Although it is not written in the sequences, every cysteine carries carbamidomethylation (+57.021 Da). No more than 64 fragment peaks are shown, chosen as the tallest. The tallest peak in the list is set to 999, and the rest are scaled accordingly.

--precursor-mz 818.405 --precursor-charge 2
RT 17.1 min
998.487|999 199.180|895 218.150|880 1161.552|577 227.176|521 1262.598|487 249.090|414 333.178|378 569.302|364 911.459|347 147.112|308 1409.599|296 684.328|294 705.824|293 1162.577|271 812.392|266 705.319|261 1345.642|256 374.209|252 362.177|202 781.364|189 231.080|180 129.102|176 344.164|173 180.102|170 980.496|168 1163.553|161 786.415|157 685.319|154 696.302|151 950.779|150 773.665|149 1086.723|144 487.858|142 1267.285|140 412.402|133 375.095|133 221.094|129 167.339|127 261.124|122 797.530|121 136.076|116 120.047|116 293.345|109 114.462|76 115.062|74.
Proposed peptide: ILM(+15.99)TYSVQDHVDAK, 0.99
Mods: oxidation on M3 | Intensity explained: 70% | Bonds covered: 11 of 13 | Observed mass: 1634.795 Da
Ions assigned:
y_9: 998.487
a_2: 199.180
y_2: 218.150
y_10: 1161.552
b_2: 227.176
y_11: 1262.598
internal M(+15.99)T: 249.090
y_3: 333.178
y_5: 569.302
y_8: 911.459
y_1: 147.112
y_6: 684.328
y_12++ M+1: 705.824
y_7: 812.392
y_12++: 705.319
y_12-CH4SO: 1345.642
b_3: 374.209
internal M(+15.99)T-H2O: 231.080
y_1-H2O: 129.102
internal M(+15.99)T-CO: 221.094
internal LM(+15.99): 261.124
imm. Y: 136.076

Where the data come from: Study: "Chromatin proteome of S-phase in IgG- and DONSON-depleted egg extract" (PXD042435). The sample under study is from Xenopus laevis. Recorded for this sample: material: egg extract replicating chromatin; fraction: band 04. The digestion used trypsin. Spectra were acquired on Orbitrap Fusion Lumos.